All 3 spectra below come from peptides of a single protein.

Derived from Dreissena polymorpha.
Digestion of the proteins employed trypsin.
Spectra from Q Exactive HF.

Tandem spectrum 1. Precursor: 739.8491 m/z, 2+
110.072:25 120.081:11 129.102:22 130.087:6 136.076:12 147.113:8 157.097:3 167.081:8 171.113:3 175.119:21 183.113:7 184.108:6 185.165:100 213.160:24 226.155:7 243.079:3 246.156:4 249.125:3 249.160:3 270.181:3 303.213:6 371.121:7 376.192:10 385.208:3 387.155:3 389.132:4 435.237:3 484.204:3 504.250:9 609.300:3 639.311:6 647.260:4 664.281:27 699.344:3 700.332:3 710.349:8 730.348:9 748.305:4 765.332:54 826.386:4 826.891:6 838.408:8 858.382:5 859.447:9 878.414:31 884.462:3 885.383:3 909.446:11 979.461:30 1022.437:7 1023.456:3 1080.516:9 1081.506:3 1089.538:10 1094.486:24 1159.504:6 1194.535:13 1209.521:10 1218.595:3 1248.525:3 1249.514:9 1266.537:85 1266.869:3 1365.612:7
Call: LVGDDTLTC(cam)QSNR
Reliability: 0.99
Competing matches: none in contention
Assigned peaks: 175.119 y1; 376.192 y3; 504.250 y4; 664.281 y5; 765.332 y6; 878.414 y7; 979.461 y8; 1094.486 y9; 1209.521 y10; 1266.537 y11; 1365.612 y12; 213.160 b2; 270.181 b3; 385.208 b4; 647.260 y5-NH3; 748.305 y6-NH3; 1248.525 y11-H2O; 1249.514 y11-NH3; 185.165 a2; 129.102 internal-VG-CO; 157.097 internal-VG; 389.132 internal-GDDT
Probable second peptide in the scan: IGINGNAQTSSPYR, 2+, precursor 739.37. Ions: 171.113 b2; 435.237 y3; 609.300 y5; 710.349 y6; 838.408 y7; 909.446 y8

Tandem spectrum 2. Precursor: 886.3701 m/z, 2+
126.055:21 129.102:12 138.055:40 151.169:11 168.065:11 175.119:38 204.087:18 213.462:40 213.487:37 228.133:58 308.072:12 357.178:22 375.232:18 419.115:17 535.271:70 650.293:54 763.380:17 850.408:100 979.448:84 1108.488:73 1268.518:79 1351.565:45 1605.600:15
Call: INEM(ox)C(cam)EESLDC(cam)SIR
Reliability: 0.99
Competing matches: none in contention
Assigned peaks: 175.119 y1; 375.232 y3; 535.271 y4; 650.293 y5; 763.380 y6; 850.408 y7; 979.448 y8; 1108.488 y9; 1268.518 y10; 228.133 b2; 357.178 b3; 1351.565 y11-CH4SO; 308.072 internal-M(ox)C(cam)

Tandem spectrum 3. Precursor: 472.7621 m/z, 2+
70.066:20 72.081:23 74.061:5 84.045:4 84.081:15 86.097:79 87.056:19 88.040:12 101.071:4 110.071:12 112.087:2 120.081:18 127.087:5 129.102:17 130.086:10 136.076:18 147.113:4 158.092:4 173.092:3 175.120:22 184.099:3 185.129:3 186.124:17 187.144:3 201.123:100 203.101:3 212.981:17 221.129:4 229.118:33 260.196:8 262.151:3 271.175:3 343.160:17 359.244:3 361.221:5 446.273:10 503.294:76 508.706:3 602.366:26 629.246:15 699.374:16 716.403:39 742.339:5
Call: DLNVGSAIR
Reliability: 0.99
Competing matches: none in contention
Assigned peaks: 175.120 y1; 359.244 y3; 446.273 y4; 503.294 y5; 602.366 y6; 716.403 y7; 229.118 b2; 343.160 b3; 158.092 y1-NH3; 271.175 y2-NH3; 699.374 y7-NH3; 88.040 a1; 201.123 a2; 185.129 internal-AI; 72.081 imm V; 86.097 imm L/I; 87.056 imm N; 112.087 imm R-NH3

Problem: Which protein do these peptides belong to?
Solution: Sushi, von Willebrand factor type A, EGF and pentraxin domain-containing protein 1 (DPMN_082572, A0A9D3Y9H7).